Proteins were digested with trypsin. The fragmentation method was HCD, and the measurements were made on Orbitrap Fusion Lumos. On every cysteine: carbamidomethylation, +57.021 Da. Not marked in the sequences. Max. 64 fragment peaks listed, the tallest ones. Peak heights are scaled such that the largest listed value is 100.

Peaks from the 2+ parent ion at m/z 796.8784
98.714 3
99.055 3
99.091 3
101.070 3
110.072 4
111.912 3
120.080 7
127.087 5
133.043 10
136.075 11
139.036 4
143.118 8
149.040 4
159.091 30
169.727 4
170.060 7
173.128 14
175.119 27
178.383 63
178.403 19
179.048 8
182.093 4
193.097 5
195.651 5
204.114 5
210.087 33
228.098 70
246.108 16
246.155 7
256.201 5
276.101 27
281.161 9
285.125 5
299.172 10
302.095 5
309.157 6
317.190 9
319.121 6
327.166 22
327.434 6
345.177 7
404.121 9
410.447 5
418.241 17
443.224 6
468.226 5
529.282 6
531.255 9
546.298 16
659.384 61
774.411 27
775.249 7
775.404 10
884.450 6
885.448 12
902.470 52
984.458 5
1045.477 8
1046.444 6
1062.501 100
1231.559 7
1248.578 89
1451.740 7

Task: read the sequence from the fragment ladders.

The precursor is at m/z 796.8784, its charge is 2+, and its neutral mass is 1591.742 Da.

The y ions, taken from the C-terminus, build up from water plus a proton (19.018):
y1 175.119: +156.101 = R
y2 246.155: +71.036 = A
y3 317.190: +71.035 = A
y4 418.241: +101.051 = T
y5 546.298: +128.057 = Q
y6 659.384: +113.086 = L/I
y7 774.411: +115.027 = D
y8 902.470: +128.059 = Q
y9 1062.501: +160.031 = C(+57.02)
y10 1248.578: +186.077 = W
End of the y ladder to MH+: 344.17 = a gap, left open

With a proton (1.007) as the starting point, the b ladder from the N-terminus reads:
b? 246.108: +245.101 = perhaps M + N (order unknown)
b? 345.177: +99.069 = V
b? 531.255: +186.078 = W

The steps fix <245.101>VWCQDLQTAAR, where a mass stands for residues that they leave open. Leu and Ile weigh the same, so both are written L.

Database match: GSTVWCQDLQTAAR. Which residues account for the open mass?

Gap 245.101 -> GST (245.101)
Whole peptide: calculated 1591.741 Da, measured 1591.742.

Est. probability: 99%
Identified fragments: 101.070 is immonium Q; 133.043 is immonium C(cam); 159.091 is immonium W; 175.119 is y1; 228.098 is b3-H2O; 246.108 is b3; 246.155 is y2; 317.190 is y3; 327.166 is b4-H2O; 345.177 is b4; 404.121 is internal CQD; 418.241 is y4; 443.224 is y8-NH3++; 531.255 is b5; 546.298 is y5; 659.384 is y6; 774.411 is y7; 884.450 is y8-H2O; 885.448 is y8-NH3; 902.470 is y8; 1045.477 is y9-NH3; 1062.501 is y9; 1231.559 is y10-NH3; 1248.578 is y10